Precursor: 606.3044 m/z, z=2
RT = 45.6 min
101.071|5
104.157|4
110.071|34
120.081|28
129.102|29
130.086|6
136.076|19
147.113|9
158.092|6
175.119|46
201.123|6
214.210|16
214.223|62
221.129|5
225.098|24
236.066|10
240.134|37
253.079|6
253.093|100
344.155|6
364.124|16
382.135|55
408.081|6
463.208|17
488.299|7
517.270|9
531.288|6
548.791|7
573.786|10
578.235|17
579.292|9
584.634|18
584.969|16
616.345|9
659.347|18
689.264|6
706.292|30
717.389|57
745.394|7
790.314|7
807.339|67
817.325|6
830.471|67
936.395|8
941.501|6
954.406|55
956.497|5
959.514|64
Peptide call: DHEITVVNER
ID confidence: secure
Precursor error: +0.0 ppm
Matched intensity: 48%
Backbone bonds with an ion: 7 of 9
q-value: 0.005
Observed mass: 1210.594 Da
Ion assignments:
175.12	y1
517.27	y4
616.35	y5
717.39	y6
830.47	y7
959.51	y8
548.79	y9^2
253.09	b2
382.14	b3
158.09	y1-NH3
941.50	y8-H2O
364.12	b3-H2O
225.10	a2
201.12	TV internal
110.07	H immonium

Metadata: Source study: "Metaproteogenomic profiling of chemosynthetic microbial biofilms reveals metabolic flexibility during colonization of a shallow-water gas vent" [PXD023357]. Conditions of this sample: organism: microbial mat metagenome (Epsilon- and Gammaproteobacteria); material: filamentous microbial biofilm; setting: shallow-water marine gas vent, about 3 m depth; extract: total protein, Laemmli buffer and urea, in-gel trypsin digest; method: label-free nanoLC-MS/MS, C18, Q Exactive HF, data-dependent acquisition. Digestion protease: trypsin.